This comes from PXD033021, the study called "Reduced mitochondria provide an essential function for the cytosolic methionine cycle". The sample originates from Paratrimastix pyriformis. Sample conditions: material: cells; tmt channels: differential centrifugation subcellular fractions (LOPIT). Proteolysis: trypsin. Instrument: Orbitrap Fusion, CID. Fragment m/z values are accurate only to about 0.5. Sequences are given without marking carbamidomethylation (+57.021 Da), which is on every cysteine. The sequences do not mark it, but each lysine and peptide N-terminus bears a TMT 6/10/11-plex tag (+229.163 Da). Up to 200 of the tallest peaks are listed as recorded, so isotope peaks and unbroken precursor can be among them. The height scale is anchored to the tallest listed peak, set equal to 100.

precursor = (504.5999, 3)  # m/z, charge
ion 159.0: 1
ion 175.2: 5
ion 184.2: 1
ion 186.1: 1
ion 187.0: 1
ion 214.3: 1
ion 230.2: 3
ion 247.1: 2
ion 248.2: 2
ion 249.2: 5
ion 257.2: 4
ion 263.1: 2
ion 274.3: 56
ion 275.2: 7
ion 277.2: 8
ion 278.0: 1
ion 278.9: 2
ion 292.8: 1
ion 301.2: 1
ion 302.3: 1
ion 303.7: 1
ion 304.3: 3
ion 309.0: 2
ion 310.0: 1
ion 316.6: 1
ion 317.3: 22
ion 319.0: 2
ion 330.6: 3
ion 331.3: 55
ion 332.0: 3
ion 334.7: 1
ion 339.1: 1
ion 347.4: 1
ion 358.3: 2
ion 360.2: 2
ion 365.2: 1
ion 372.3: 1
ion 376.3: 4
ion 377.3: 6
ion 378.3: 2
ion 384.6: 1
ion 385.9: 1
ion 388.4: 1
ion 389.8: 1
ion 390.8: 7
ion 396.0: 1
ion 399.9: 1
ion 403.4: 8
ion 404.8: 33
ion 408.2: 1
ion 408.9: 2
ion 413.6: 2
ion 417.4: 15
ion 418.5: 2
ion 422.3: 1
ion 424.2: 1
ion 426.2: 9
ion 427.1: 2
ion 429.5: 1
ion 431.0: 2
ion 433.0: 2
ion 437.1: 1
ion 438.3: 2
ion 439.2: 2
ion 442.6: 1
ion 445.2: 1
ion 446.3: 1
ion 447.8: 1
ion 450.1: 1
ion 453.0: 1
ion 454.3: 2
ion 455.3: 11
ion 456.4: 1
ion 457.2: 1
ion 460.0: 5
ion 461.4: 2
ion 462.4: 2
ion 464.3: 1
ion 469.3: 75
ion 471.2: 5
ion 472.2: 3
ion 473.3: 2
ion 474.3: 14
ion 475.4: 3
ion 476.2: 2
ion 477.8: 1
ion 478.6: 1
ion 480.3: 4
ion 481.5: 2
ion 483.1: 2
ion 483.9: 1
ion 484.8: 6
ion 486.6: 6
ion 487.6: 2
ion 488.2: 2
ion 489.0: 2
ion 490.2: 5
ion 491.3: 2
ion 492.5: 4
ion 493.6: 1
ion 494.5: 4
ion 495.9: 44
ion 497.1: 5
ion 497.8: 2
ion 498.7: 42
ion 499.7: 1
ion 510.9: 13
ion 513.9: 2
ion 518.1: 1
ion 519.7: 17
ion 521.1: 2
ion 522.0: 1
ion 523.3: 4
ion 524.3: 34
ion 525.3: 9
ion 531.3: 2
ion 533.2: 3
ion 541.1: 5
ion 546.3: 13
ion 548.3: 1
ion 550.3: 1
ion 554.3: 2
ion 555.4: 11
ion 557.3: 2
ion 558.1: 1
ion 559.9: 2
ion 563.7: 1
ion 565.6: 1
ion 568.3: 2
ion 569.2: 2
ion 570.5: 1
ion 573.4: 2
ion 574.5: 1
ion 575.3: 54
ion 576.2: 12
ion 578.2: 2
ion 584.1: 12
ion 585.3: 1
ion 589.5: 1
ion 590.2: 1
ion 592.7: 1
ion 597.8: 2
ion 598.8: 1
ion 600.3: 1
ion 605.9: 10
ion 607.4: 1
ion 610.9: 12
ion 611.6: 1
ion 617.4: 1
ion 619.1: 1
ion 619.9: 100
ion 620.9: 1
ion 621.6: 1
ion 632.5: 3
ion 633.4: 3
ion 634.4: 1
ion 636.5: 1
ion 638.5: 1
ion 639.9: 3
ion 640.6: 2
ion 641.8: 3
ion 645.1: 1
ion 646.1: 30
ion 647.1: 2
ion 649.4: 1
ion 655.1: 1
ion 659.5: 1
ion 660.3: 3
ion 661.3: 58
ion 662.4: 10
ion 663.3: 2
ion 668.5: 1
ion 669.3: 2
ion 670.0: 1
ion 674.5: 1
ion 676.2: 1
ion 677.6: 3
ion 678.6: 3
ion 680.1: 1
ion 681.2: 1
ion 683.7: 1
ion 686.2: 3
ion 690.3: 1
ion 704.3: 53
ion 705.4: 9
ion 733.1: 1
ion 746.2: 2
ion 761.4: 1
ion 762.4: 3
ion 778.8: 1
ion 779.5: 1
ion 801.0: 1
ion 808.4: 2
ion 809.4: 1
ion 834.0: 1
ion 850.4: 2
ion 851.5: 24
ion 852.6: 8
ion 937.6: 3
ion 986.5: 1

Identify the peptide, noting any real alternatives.
FFHFETAEVR (secure)

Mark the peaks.
175.2 is y1, 257.2 is y2-17, 274.3 is y2, 331.3 is b3(2+), 377.3 is b1, 403.4 is y3, 404.8 is b4(2+), 417.4 is y7-18(2+), 426.2 is y7(2+), 469.3 is b5(2+), 474.3 is y4, 475.4 is y4 13C, 498.7 is precursor-18(3+), 510.9 is b6-18(2+), 519.7 is b6(2+), 524.3 is b2, 525.3 is b2 13C, 546.3 is b7-18(2+), 555.4 is b7(2+), 575.3 is y5, 576.2 is y5 13C, 610.9 is b8-18(2+), 619.9 is b8(2+), 633.4 is a3, 661.3 is b3, 662.4 is b3 13C, 669.3 is b9(2+), 704.3 is y6, 705.4 is y6 13C, 851.5 is y7, 852.6 is y7 13C

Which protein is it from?
Stress protein (PAPYR_864, A0ABQ8UZP3), residues 191 to 200.

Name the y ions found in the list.
y1, y2, y3, y4, y5, y6 and y7.